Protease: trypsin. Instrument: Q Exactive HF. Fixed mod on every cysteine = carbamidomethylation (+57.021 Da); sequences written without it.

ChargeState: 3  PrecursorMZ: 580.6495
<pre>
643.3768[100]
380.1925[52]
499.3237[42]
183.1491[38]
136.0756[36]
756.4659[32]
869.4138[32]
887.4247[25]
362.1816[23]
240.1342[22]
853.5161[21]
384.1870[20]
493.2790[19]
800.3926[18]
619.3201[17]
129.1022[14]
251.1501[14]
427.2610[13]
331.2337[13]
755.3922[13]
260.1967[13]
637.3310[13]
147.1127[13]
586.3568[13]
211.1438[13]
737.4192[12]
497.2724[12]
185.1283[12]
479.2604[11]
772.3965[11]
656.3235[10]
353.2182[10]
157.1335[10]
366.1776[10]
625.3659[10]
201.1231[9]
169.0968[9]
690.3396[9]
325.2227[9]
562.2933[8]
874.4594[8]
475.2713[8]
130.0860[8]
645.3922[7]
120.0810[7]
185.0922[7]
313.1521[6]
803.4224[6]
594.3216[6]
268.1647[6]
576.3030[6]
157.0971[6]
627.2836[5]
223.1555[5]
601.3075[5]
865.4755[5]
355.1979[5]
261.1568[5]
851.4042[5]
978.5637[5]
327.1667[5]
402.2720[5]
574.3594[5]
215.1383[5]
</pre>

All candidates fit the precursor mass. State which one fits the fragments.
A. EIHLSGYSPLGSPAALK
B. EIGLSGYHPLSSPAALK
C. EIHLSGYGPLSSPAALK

Final answer: A, EIHLSGYSPLGSPAALK.

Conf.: 0.99
Assignments: y1+ +K = 147.1127, y2+ +L = 260.1967, y3+ +A = 331.2337, y4+ +A = 402.2720, y5+ +P = 499.3237, y6+ +S = 586.3568, y7+ +G = 643.3768, y8+ +L = 756.4659, y9+ +P = 853.5161, y9++ = 427.2610, b3+ +EIH = 380.1925, b4+ +L = 493.2790, b6+ +SG = 637.3310, b7+ +Y = 800.3926, b8+ +S = 887.4247, y1-H2O+ = 129.1022, y1-NH3+ = 130.0860, y7-H2O+ = 625.3659, b3-H2O+ = 362.1816, b4-H2O+ = 475.2713, b5-H2O+ = 562.2933, b6-H2O+ = 619.3201, b8-H2O+ = 869.4138, a2+ = 215.1383, a7+ = 772.3965, internal SP-CO = 157.0971, internal AL-CO = 157.1335, internal PA = 169.0968, internal PL-CO = 183.1491, internal SP = 185.0922, internal AL = 185.1283, internal LS = 201.1231, internal PL = 211.1438, internal IH-CO = 223.1555, internal PAA = 240.1342, internal IH = 251.1501, internal PLG = 268.1647, internal GSPA = 313.1521, internal SPAA = 327.1667, internal PAAL = 353.2182, internal SPLG = 355.1979, imm. Y = 136.0756
Likely also present: KDSPLDVIAINDTGGVK, charge 3, m/z 581.32; its peaks: y6+ = 576.3030, b6+ = 656.3235, y7+ = 690.3396, b7+ = 755.3922, y8+ = 803.4224, y9+ = 874.4594